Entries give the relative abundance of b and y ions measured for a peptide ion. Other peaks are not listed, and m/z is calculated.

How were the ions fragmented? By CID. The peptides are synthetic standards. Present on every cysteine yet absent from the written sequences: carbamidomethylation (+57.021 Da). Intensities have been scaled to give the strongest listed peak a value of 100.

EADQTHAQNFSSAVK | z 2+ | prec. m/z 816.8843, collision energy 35
246.181 5 y2
317.218 7 y3
404.250 9 y4
444.173 3 b4
491.282 19 y5
545.220 32 b5
571.747 5 b10^2
595.302 8 y11^2
615.263 3 b11^2
638.351 19 y6
659.331 40 y12^2
682.279 27 b6
694.297 9 b13^2
716.844 31 y13^2
743.831 9 b14^2
752.394 80 y7
753.316 57 b7
880.452 49 y8
881.375 40 b8
951.489 100 y9
995.418 9 b9
1088.548 72 y10
1142.486 15 b10
1189.596 29 y11
1229.518 5 b11
1316.550 3 b12
1317.655 5 y12
1387.587 9 b13
1486.656 20 b14

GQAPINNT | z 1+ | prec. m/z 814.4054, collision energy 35
348.151 2 y3
467.261 8 b5
558.288 100 y5
581.304 15 b6
629.325 43 y6
695.347 9 b7

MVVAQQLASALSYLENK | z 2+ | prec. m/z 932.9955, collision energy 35
330.185 3 b3
390.198 14 y3
401.222 4 b4
469.253 10 y8^2
503.282 34 y4
512.769 2 y9^2
529.280 9 b5
548.288 2 y10^2
604.830 3 y11^2
657.339 12 b6
666.346 34 y5
732.888 3 y13^2
753.378 100 y6
768.407 10 y14^2
770.423 27 b7
817.941 9 y15^2
841.460 40 b8
866.462 53 y7
867.475 20 y16^2
937.499 3 y8
999.529 18 b10
1024.531 81 y9
1095.568 87 y10
1112.613 37 b11
1199.645 15 b12
1208.652 35 y11
1336.711 24 y12
1362.709 9 b13
1464.769 12 y13
1475.793 13 b14
1535.806 14 y14
1604.835 6 b15
1634.875 3 y15
1718.878 5 b16

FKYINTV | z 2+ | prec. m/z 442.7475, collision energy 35
219.134 21 y2
276.171 49 b2
276.663 45 b4^2
333.177 51 y3
333.684 7 b5^2
369.213 5 y6^2
384.208 43 b6^2
552.318 100 b4
609.324 59 y5
666.361 18 b5
737.419 6 y6
767.409 49 b6